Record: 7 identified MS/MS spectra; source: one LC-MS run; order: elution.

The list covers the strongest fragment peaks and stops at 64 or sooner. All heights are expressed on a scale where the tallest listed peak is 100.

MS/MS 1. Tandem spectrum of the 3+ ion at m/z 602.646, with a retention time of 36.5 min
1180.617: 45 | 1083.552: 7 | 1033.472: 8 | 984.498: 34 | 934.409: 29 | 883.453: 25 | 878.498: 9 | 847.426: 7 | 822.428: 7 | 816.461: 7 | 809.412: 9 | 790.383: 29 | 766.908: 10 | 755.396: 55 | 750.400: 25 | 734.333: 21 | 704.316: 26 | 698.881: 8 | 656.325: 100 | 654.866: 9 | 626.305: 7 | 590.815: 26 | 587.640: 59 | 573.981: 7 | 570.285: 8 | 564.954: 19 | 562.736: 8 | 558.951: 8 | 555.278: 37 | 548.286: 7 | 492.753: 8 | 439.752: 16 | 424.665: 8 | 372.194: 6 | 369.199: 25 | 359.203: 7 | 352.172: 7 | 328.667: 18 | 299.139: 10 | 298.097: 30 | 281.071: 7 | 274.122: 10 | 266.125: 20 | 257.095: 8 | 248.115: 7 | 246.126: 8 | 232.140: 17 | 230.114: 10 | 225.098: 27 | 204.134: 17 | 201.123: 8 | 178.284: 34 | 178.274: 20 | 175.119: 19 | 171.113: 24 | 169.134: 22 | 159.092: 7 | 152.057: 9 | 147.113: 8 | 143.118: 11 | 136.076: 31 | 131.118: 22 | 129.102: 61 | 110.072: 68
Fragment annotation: [(175.119, "y1"), (232.140, "y2"), (369.199, "y3"), (555.278, "y4"), (656.325, "y5"), (328.667, "y5^2"), (755.396, "y6"), (883.453, "y7"), (984.498, "y8"), (492.753, "y8^2"), (1180.617, "y10"), (590.815, "y10^2"), (654.866, "y11^2"), (766.908, "y13^2"), (564.954, "y14^3"), (274.122, "b2"), (626.305, "b5"), (822.428, "b7"), (352.172, "y3-17"), (246.126, "a2"), (201.123, "int. VT"), (225.098, "int. HS"), (230.114, "int. TQ"), (298.097, "int. C[Carbamidomethyl]H"), (110.072, "immonium H"), (159.092, "immonium W")]
Leading candidate: IC[Carbamidomethyl]HSKPVTQVTWHGR, probability 0.99
Elemental formula: C79H124N26O21S; Theoretical neutral mass: 1804.9155 Da; Species: Mus musculus; Measured neutral mass: 1804.916 Da
Probably co-isolated: VAVTEGC[Carbamidomethyl]QPSR, 2+, precursor 602.29. Ions: b2 171.113, y3 359.203, y6 704.316, y8 934.409, y9 1033.472

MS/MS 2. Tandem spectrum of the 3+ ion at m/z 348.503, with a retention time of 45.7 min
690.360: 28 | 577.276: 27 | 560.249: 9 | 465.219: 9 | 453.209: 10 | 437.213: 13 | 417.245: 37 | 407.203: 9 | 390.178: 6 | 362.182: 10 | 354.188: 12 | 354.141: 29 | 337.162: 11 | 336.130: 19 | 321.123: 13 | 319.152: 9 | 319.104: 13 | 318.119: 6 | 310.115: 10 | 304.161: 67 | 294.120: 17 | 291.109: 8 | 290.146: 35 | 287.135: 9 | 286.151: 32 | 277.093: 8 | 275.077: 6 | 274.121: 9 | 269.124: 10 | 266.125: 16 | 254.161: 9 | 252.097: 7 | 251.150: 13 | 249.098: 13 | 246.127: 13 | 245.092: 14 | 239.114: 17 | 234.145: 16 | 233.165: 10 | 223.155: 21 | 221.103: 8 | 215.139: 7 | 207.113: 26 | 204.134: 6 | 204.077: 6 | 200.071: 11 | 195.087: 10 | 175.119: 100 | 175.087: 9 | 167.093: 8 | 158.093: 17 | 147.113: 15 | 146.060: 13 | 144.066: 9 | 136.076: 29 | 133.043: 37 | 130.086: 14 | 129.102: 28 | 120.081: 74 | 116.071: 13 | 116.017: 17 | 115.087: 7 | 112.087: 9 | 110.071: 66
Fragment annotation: [(175.119, "y1"), (304.161, "y2"), (417.245, "y3"), (577.276, "y4"), (690.360, "y5"), (354.141, "b3"), (158.093, "y1-17"), (286.151, "y2-18"), (287.135, "y2-17"), (560.249, "y4-17"), (336.130, "b3-18"), (110.071, "immonium H"), (112.087, "immonium R-17"), (133.043, "immonium C(cam)")]
Leading candidate: DTHIC[Carbamidomethyl]LER, probability 0.99
Elemental formula: C42H70N14O15S; Theoretical neutral mass: 1042.4866 Da; Species: Mus musculus; Measured neutral mass: 1042.487 Da

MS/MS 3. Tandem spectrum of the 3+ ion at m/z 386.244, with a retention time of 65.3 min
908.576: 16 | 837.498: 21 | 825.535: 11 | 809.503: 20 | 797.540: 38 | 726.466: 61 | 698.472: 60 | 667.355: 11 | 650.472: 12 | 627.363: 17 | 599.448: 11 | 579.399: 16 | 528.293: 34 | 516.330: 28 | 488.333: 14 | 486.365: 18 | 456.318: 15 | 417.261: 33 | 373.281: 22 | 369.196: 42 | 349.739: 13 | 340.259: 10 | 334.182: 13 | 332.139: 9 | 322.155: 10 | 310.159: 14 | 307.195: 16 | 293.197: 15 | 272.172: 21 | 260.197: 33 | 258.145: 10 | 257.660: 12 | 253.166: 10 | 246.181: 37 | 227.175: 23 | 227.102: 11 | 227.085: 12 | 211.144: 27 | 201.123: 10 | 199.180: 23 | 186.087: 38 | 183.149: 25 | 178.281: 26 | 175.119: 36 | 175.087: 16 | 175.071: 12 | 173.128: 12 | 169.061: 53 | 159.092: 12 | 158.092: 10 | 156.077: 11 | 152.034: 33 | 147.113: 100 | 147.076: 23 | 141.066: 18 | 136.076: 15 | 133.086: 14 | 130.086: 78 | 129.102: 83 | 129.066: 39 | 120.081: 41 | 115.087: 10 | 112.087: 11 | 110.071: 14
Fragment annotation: [(147.113, "y1"), (246.181, "y2"), (456.318, "y4"), (186.087, "b2"), (129.102, "y1-18"), (130.086, "y1-17"), (169.061, "b2-17"), (158.092, "a2"), (417.261, "int. FLR"), (516.330, "int. FLRV"), (112.087, "immonium R-17"), (120.081, "immonium F")]
Leading candidate: GQFLRVPLVK, probability 0.90
Elemental formula: C55H93N15O12; Theoretical neutral mass: 1155.7128 Da; Species: Mus musculus; Measured neutral mass: 1155.710 Da

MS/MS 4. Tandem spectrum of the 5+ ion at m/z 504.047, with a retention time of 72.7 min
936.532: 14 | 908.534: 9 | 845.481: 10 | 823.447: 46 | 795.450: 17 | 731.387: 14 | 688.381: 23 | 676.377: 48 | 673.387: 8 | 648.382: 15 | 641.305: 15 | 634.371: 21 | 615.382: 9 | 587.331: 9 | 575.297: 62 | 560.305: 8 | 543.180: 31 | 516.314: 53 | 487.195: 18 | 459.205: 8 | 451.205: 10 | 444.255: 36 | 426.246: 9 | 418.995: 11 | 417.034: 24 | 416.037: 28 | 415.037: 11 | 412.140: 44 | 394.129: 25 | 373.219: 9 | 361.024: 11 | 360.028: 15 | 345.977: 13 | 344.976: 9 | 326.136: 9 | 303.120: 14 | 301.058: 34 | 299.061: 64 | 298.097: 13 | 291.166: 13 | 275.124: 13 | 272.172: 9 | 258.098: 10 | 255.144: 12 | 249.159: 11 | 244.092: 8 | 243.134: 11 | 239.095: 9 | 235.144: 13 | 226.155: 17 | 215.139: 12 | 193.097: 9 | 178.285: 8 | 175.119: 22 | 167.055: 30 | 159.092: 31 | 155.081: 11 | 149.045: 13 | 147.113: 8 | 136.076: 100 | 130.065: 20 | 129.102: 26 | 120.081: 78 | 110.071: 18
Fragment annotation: [(147.113, "y1"), (291.166, "y3"), (516.314, "y5"), (615.382, "y6"), (298.097, "b2"), (412.140, "b3"), (543.180, "b4"), (129.102, "y1-18"), (394.129, "b3-18"), (110.071, "immonium H"), (159.092, "immonium W")]
Leading candidate: HC[Carbamidomethyl]NMVLENVKEMWTEVPKSGK, probability 0.90
Elemental formula: C108H174N30O33S3; Theoretical neutral mass: 2515.2022 Da; Species: Mus musculus; Measured neutral mass: 2515.199 Da
Probably co-isolated: RVVYSAFLMATPR, 3+, precursor 504.28. Ions: y1 175.119, y2 272.172, y3 373.219, y4 444.255, y5 575.297, b6 676.377, y6 688.381, b7 823.447, b8 936.532

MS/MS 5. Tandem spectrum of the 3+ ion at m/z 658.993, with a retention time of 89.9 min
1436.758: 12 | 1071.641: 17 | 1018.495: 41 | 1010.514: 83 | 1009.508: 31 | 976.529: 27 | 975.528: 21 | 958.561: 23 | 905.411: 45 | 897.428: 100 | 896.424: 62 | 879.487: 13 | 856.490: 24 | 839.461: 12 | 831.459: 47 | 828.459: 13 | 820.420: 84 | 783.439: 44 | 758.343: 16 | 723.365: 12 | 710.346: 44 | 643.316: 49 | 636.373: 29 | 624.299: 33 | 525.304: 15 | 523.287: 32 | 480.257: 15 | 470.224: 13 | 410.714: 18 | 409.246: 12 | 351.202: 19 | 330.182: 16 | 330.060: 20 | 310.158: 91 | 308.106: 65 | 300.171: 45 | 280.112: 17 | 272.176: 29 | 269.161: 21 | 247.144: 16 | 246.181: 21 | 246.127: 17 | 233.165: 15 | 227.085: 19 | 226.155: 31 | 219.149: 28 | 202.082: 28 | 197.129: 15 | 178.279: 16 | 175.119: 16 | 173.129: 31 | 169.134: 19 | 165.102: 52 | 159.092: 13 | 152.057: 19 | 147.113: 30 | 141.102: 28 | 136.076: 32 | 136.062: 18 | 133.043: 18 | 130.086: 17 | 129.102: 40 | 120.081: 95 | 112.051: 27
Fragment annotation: [(147.113, "y1"), (351.202, "y3"), (624.299, "y6"), (723.365, "y7"), (820.420, "y8"), (410.714, "y8^2"), (129.102, "y1-18"), (130.086, "y1-17"), (173.129, "a2"), (120.081, "immonium F"), (133.043, "immonium C(cam)")]
Leading candidate: SIKDGFSFC[Carbamidomethyl]IPVSADGFK, probability 0.90
Elemental formula: C90H135N21O27S; Theoretical neutral mass: 1973.9557 Da; Species: Mus musculus; Measured neutral mass: 1973.957 Da
Probably co-isolated: FC[Carbamidomethyl]IWTESAFR, 2+, precursor 658.81. Ions: y1 175.119, b2 308.106, y4 480.257, y6 710.346, y7 896.424, y8 1009.508

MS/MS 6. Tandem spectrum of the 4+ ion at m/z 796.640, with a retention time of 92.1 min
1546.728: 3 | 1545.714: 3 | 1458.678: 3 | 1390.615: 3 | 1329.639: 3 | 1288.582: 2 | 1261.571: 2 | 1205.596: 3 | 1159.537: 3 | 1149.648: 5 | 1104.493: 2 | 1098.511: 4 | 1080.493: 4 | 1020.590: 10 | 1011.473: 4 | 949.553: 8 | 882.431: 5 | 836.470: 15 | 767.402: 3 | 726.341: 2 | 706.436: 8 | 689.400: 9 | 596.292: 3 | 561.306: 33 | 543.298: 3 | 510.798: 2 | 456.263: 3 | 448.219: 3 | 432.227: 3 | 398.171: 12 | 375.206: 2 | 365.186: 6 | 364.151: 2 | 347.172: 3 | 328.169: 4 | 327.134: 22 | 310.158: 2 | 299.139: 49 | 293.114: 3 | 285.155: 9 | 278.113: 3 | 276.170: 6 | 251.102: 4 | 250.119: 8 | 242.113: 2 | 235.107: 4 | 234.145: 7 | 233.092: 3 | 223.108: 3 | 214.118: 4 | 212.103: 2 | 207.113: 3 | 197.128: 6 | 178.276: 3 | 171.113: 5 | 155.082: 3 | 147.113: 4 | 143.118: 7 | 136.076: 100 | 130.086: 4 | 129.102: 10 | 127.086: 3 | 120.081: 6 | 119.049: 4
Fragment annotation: [(147.113, "y1"), (234.145, "y2"), (365.186, "y3"), (561.306, "y5"), (689.400, "y6"), (836.470, "y7"), (949.553, "y8"), (1020.590, "y9"), (510.798, "y9^2"), (1205.596, "y21^2"), (327.134, "b2"), (398.171, "b3"), (129.102, "y1-18"), (130.086, "y1-17"), (347.172, "y3-18"), (543.298, "y5-18"), (299.139, "a2"), (143.118, "int. AV-28"), (171.113, "int. AV"), (197.128, "int. PV"), (207.113, "int. YA-28"), (214.118, "int. VN"), (223.108, "int. SY-28"), (233.092, "int. SY-18"), (235.107, "int. YA"), (250.119, "int. NY-28"), (251.102, "int. SY"), (276.170, "int. FK"), (278.113, "int. NY"), (285.155, "int. AVN"), (293.114, "int. YE"), (328.169, "int. PVM"), (364.151, "int. YEA"), (448.219, "int. YAVN"), (456.263, "int. KPVM"), (120.081, "immonium F"), (136.076, "immonium Y")]
Leading candidate: YYAVNYPLRDGIDDESYEAIFKPVMSK, probability 0.90
Elemental formula: C146H215N33O45S; Theoretical neutral mass: 3182.5271 Da; Species: Mus musculus; Measured neutral mass: 3182.531 Da

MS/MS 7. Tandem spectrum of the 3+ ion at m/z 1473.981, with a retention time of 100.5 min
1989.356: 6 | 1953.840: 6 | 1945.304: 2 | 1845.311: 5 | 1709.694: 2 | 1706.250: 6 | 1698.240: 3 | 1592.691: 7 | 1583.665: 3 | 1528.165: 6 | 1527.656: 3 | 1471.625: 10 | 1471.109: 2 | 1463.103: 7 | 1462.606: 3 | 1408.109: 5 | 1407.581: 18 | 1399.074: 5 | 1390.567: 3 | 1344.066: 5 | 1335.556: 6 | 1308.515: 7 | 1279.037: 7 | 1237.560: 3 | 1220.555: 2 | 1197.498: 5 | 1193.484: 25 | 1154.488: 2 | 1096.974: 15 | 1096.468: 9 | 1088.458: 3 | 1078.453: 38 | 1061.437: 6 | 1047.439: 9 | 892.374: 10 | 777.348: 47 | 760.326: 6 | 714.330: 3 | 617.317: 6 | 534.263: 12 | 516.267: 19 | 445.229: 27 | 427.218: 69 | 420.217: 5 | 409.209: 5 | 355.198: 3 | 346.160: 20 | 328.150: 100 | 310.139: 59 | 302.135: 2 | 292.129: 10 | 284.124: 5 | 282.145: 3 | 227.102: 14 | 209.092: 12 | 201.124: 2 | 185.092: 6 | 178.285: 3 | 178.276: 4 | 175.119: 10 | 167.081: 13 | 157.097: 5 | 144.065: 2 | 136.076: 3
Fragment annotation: [(175.119, "y1"), (420.217, "y4"), (534.263, "y5"), (777.348, "y7"), (892.374, "y8"), (1078.453, "y9"), (1193.484, "y10"), (1308.515, "y11"), (1407.581, "y12"), (1096.468, "y18^2"), (1197.498, "y20^2"), (1279.037, "y21^2"), (1471.109, "y24^2"), (1527.656, "y25^2"), (144.065, "b1"), (346.160, "b3"), (445.229, "b4"), (516.267, "b5"), (617.317, "b6"), (1237.560, "b11"), (760.326, "y7-17"), (1061.437, "y9-17"), (1390.567, "y12-17"), (1462.606, "y24-17^2"), (1583.665, "y26-17^2"), (227.102, "b2-18"), (328.150, "b3-18"), (427.218, "b4-18"), (714.330, "b7-18"), (201.124, "int. TV"), (284.124, "int. SDV-18"), (292.129, "int. QY"), (302.135, "int. SDV"), (136.076, "immonium Y"), (1096.974, "y18^2 M+1"), (1463.103, "y24-17^2 M+1"), (1528.165, "y25^2 M+1")]
Leading candidate: [Acetyl]-TTTVATDYDNIEIQQQYSDVNNRWDVDDWDNENSSAR, probability 0.99
Elemental formula: C185H271N53O74; Theoretical neutral mass: 4418.9072 Da; Species: Mus musculus; Measured neutral mass: 4418.921 Da

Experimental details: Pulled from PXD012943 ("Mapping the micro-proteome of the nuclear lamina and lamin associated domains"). The sample was obtained from Mus musculus. Nuclei isolated, lysed in urea, trypsin digested, biotinylated peptides enriched with anti-biotin antibody (BioSITe), C18 desalted; nanoLC-MS/MS on Orbitrap Fusion Lumos, 95 min gradient, HCD. The protease here was trypsin. Ion dissociation was performed by HCD.